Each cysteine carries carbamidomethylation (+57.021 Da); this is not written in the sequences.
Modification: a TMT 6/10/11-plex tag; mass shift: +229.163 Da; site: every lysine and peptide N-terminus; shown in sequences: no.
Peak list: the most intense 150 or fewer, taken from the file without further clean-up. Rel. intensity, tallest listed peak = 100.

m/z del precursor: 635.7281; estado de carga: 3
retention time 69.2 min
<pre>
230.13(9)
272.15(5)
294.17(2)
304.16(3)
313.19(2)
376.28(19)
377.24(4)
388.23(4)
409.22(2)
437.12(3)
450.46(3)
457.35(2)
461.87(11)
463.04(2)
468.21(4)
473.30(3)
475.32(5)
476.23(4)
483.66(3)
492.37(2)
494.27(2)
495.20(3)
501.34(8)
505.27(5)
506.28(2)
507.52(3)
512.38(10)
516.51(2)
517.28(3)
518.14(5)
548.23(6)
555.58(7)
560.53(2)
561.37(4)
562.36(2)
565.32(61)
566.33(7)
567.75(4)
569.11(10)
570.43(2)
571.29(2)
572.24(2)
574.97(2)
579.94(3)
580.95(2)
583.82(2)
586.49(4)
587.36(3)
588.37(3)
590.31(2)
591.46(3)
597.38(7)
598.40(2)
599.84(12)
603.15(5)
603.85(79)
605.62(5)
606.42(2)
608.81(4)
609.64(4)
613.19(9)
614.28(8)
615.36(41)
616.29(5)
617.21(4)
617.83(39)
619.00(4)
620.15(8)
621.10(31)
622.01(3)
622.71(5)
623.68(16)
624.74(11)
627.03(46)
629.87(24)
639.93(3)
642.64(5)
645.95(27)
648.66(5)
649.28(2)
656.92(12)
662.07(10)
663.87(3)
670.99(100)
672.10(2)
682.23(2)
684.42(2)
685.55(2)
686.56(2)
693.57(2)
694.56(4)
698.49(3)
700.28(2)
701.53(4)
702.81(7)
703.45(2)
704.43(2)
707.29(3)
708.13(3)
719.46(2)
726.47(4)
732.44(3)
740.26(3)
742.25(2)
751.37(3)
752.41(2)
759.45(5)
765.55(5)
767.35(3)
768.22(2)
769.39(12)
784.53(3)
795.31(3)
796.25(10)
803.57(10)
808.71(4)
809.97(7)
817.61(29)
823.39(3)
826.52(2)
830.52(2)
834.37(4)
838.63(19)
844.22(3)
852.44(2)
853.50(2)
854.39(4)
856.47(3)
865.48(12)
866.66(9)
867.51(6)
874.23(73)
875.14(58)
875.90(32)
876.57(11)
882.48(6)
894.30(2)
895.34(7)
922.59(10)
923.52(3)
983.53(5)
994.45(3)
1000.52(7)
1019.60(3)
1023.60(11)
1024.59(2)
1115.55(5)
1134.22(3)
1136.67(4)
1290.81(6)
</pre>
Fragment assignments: 272.15 is y2 +PR | 468.21 is y4 +PV | 565.32 is y5 +P | 922.59 is y6 +K | 461.87 is y6²⁺ | 1023.60 is y7 +T | 512.38 is y7²⁺ | 1136.67 is y8 +L | 569.11 is y8²⁺ | 1290.81 is y10 +PG | 645.95 is y10²⁺ | 388.23 is b2 +GT | 501.34 is b3 +L | 615.36 is b4 +N | 769.39 is b6 +PG | 882.48 is b7 +L | 983.53 is b8 +T | 670.99 is b9²⁺ +K | 817.61 is b12²⁺ +PPV | 662.07 is b9-H2O²⁺ | 629.87 is parent-H2O³⁺ | 566.33 is y5 M+1 | 616.29 is b4 M+1 | 923.52 is y6 M+1 | 1024.59 is y7 M+1
Proposed peptides: {"GTLNPGLTKPPVPR": "99%"}
Matched intensity: 32% | Backbone bonds with an ion: 9 of 13 | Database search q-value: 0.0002 | Observed mass: 1904.162 Da | Residues the ladder does not order: G1-T2, P5-G6, P11-V12, P13-R14

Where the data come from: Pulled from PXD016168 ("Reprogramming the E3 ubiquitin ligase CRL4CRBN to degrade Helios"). The analysed material came from Homo sapiens. Proteolysis: trypsin. Peptides were fragmented with CID and the spectra were recorded on Orbitrap Fusion Lumos. Fragments were measured at unit resolution, so match them within 0.5 m/z.